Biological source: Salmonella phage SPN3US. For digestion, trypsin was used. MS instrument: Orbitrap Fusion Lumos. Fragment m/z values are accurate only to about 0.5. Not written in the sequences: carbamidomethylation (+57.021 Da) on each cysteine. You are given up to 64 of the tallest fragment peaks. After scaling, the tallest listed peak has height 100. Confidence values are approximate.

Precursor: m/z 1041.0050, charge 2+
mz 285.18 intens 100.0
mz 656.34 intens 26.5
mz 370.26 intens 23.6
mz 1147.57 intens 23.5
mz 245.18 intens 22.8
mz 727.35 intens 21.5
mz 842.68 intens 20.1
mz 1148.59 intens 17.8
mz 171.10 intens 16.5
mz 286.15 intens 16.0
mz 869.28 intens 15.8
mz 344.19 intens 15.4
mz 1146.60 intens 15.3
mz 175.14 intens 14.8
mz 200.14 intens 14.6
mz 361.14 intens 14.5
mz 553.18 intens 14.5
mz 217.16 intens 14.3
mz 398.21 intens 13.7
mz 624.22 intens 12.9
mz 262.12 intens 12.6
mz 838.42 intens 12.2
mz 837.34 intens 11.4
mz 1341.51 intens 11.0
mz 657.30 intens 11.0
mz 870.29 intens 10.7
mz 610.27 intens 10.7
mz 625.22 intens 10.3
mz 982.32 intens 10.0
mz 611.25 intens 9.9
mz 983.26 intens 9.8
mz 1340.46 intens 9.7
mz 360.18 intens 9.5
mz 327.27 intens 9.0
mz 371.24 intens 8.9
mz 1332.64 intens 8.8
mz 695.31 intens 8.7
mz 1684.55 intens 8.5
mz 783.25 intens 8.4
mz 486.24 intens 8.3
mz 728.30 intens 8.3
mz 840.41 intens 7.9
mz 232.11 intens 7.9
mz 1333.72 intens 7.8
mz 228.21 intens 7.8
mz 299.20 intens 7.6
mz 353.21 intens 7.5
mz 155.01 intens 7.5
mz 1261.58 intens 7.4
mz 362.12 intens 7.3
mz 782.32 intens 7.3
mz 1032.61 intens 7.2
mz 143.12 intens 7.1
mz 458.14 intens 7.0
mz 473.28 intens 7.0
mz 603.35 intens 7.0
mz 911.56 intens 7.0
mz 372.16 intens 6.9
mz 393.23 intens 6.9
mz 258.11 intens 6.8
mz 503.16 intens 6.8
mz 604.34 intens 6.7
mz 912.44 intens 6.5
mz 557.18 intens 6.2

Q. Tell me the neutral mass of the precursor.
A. In daltons, 2079.995, from (m/z − 1.00728) × 2.

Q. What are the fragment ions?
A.
b3	285.18
a4	370.26
y2-NH3	245.18
y16++	842.68
b2	171.10
y8	869.28
y4	553.18
b4	398.21
y5	624.22
y2	262.12
y8 isotope	870.29
y9	982.32
y13	1340.46
y6	695.31
y7	782.32
a2	143.12
y3	393.23

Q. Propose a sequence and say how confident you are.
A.
* VANLPFVGSDVLSSAACMDK (0.99)

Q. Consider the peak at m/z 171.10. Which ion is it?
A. The peak at m/z 171.10 comes from b2, that is, the first 2 residues (VA), charge 1+.

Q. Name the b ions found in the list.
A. b2, b3 and b4.

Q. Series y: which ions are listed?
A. y2, y3, y4, y5, y6, y7, y8, y9, y13 and y16.